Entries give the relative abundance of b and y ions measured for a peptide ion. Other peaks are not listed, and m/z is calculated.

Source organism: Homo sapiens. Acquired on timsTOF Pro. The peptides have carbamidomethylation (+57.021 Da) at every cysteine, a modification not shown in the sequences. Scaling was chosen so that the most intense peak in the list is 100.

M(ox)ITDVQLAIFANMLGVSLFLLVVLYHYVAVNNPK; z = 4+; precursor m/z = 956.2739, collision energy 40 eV
472.2514 25 y4
477.2014 92 b4
576.2698 40 b5
704.3284 46 b6
758.4196 68 y13++
814.9616 42 y14++
817.4124 38 b7
888.4495 100 b8
945.0378 45 y16++
1001.5336 96 b9
1001.5798 74 y17++
1041.5476 29 y9
1045.0958 39 y18++
1148.6021 30 b10
1179.6829 57 y21++
1411.2773 45 y25++
1416.7634 20 y12

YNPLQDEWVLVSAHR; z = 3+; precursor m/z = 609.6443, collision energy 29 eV
383.2150 72 y3
470.2470 62 y4
569.3154 45 y5
670.3413 100 y11++
682.3995 62 y6
775.4097 56 y13++
781.4679 33 y7
860.3785 49 b7
967.5472 15 y8
1096.5898 34 y9
1211.6167 18 y10

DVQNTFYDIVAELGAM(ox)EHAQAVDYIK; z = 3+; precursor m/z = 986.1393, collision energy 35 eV
343.1612 91 b3
457.2041 80 b4
558.2518 36 b5
705.3203 58 b6
724.8456 100 y13++
845.9089 96 y15++
881.4274 98 y16++
930.9617 48 y17++
987.5037 48 y18++
1045.0172 70 y19++
1126.5488 61 y20++
1200.0830 87 y21++
1307.6283 94 y23++